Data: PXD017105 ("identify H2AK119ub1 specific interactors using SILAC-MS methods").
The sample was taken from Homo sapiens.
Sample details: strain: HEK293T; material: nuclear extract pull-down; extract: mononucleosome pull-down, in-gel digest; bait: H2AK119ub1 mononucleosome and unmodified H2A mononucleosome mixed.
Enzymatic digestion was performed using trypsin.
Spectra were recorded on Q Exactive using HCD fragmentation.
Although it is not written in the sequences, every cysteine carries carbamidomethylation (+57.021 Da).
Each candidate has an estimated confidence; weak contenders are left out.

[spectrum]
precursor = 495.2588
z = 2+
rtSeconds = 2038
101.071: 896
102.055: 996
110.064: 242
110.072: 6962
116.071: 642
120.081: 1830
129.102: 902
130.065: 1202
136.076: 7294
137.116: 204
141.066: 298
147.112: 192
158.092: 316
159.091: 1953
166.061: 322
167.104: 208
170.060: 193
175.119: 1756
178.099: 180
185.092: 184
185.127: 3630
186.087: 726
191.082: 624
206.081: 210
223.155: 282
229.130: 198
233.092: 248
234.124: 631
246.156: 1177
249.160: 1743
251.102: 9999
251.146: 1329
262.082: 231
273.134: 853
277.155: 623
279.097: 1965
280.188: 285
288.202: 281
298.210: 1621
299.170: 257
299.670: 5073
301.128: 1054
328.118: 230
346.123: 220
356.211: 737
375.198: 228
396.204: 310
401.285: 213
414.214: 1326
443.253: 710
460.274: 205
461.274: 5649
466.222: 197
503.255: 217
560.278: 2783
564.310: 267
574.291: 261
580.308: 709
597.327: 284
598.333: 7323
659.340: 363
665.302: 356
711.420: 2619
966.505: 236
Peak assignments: y1 +R[+10.0083] (185.127) | y2 +I (298.210) | y3 +Y (461.274) | y4 +H (598.333) | y4++ (299.670) | y5 +L (711.420) | y5++ (356.211) | b2 +DY (279.097) | a2 (251.102) | YL-CO internal (249.160) | HY-CO internal (273.134) | YL internal (277.155) | HY internal (301.128) | YLH internal (414.214) | Imm-H (110.072) | Imm-Y (136.076)
Assignment: DYLHYIR[+10.0083]
Confidence in the match: 98%
Mods: a heavy SILAC label on R7
Elemental formula: C40[13C]6H66N8[15N]4O12
Monoisotopic mass: 988.5006 Da
Cleavages seen: 5 of 6
Precursor neutral mass: 988.503 Da